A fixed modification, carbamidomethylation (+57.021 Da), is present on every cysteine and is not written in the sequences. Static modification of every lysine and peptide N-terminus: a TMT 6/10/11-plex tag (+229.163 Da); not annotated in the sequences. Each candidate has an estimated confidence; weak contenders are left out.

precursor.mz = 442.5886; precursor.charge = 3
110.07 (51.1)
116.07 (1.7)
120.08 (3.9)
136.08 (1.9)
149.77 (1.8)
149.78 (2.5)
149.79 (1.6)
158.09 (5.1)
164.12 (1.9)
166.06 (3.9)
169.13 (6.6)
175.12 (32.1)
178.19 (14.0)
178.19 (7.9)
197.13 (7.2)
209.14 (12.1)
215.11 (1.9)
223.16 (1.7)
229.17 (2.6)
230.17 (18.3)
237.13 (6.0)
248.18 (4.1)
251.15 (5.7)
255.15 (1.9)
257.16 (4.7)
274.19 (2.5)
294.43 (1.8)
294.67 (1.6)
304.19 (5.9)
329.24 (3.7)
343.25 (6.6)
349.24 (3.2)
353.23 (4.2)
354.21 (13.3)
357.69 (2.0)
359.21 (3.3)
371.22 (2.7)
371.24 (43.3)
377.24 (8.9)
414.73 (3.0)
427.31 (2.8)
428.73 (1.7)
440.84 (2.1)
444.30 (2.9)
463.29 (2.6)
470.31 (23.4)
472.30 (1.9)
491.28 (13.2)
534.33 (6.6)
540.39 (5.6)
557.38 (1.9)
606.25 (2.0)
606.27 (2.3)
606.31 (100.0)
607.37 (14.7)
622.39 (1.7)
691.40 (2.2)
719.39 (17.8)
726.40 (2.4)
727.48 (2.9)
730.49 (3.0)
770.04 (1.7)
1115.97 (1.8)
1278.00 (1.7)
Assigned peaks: imm. H 110.07, imm. F 120.08, y1-NH3 158.09, int. VP-CO 169.13, y1 175.12, int. VP 197.13, int. HV-CO 209.14, int. IH-CO 223.16, cleaved tag 230.17, int. HV 237.13, int. IH 251.15, y2-NH3 257.16, y2 274.19, y5^2 304.19, a1 349.24, y3-H2O 353.23, y3-NH3 354.21, y3 371.24, b1 377.24, b5^2 428.73, a2 463.29, y4 470.31, b2 491.28, b3 606.31, y5 607.37, a4 691.40, b4 719.39
Top hit: FNDIHVPVR
Confidence: 0.99
Calculated monoisotopic mass: 1324.7455 Da
Precursor mass error: -1.1 ppm
Backbone bonds with an ion: 8 of 8
Measured neutral mass: 1324.744 Da
Order not shown by the fragments: none

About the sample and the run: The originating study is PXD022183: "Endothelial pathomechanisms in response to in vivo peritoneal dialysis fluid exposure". Organism(s): Homo sapiens. Protease for the digest: trypsin. Instrument: Q Exactive; fragmentation: HCD.